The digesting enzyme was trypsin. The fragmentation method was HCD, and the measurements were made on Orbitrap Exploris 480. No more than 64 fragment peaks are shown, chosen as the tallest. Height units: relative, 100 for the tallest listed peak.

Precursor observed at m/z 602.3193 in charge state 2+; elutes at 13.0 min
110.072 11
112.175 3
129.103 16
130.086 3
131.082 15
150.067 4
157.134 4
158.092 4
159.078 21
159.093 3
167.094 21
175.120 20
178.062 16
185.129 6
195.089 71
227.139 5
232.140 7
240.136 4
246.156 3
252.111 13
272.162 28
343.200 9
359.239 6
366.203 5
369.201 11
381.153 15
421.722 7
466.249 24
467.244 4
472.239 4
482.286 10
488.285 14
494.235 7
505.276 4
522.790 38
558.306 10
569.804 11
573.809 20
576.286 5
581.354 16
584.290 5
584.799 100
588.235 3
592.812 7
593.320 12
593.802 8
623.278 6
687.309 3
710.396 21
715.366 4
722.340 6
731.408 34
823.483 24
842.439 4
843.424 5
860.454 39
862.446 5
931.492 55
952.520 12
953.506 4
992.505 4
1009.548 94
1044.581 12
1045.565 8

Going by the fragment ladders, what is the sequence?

A precursor at m/z 602.3193 with charge 2+ means a neutral mass of 1202.624 Da.

y series (read from the C-terminus; start 19.018, water plus a proton):
y1 175.120: +156.102 = R
y2 232.140: +57.020 = G
y3 369.201: +137.061 = H
y4 482.286: +113.085 = L/I
y5 581.354: +99.068 = V
y6 710.396: +129.042 = E
y7 823.483: +113.087 = L/I
y8 952.520: +129.037 = E
y9 1009.548: +57.028 = G
Subtract the last y ion from the whole peptide (MH+): 194.08 = a gap consistent with G + H

Start at 1.007 (a proton) and follow the b series from the N-terminus:
b2 195.089: +194.082 = a gap consistent with G + H
b3 252.111: +57.022 = G
b4 381.153: +129.042 = E
b5 494.235: +113.082 = L/I
b6 623.278: +129.043 = E
b7 722.340: +99.062 = V

That gives <194.082>GELEVLHGR; these steps do not settle the rest. L is written for L/I.

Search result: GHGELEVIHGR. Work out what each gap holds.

Gap 194.082 -> GH (194.080)
The peptide's calculated mass is 1202.616 Da.

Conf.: 0.99
Peak assignments:
- y9, 1009.548
- b2, 195.089
- y7, 823.483
- y6, 710.396
- a2, 167.094
- y1, 175.120
- y10^2, 573.809
- y5, 581.354
- b4, 381.153
- b3, 252.111
- y8, 952.520
- precursor-18^2, 593.320
- y3, 369.201
- H immonium, 110.072
- y4, 482.286
- precursor-17^2, 593.802
- y2, 232.140
- b5, 494.235
- b6, 623.278
- b7, 722.340
- y9^2, 505.276
- y1-17, 158.092
Likely interfering peptide: SALAEKDEALR [z=2] - b2 159.078, b3 272.162, b4 343.200, y3 359.239, b5 472.239, y4 488.285, b7 715.366, y6 731.408, y7 860.454, y8 931.492